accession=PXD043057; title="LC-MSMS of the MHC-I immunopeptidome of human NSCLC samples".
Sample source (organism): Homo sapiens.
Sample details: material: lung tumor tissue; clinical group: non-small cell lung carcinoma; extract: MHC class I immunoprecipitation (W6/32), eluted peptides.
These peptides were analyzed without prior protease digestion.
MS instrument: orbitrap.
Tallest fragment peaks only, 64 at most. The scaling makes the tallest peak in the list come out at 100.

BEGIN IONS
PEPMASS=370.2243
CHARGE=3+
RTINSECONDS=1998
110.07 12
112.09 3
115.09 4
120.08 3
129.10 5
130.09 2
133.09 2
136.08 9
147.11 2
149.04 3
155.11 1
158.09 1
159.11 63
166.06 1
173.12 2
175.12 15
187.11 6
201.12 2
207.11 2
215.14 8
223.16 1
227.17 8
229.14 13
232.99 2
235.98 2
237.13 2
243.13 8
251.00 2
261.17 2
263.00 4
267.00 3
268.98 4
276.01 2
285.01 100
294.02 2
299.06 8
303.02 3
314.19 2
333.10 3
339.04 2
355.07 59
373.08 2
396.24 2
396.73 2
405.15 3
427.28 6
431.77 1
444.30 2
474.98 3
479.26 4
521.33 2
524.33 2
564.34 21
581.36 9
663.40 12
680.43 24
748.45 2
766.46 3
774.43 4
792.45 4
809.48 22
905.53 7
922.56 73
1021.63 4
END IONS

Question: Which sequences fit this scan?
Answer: SVLEVHIRR 0.99

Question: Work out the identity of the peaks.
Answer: 175.12: y(1) | 444.30: y(3) | 581.36: y(4) | 680.43: y(5) | 809.48: y(6) | 922.56: y(7) | 1021.63: y(8) | 187.11: b(2) | 158.09: y(1)-NH3 | 314.19: y(2)-NH3 | 427.28: y(3)-NH3 | 564.34: y(4)-NH3 | 663.40: y(5)-NH3 | 792.45: y(6)-NH3 | 396.24: y(6)-H2O²⁺ | 396.73: y(6)-NH3²⁺ | 905.53: y(7)-NH3 | 159.11: a(2) | 215.14: internal-LE-CO | 237.13: internal-VH | 243.13: internal-LE | 479.26: internal-LEVH | 110.07: immonium H | 112.09: immonium R-NH3

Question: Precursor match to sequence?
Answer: Error -0.2 ppm vs. calculated m/z 370.2244.

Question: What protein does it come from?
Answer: Intermembrane lipid transfer protein VPS13C (VPS13C, Q709C8), residues 380 to 388.

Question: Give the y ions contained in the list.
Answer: y1, y3, y4, y5, y6, y7 and y8.

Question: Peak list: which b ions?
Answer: b2.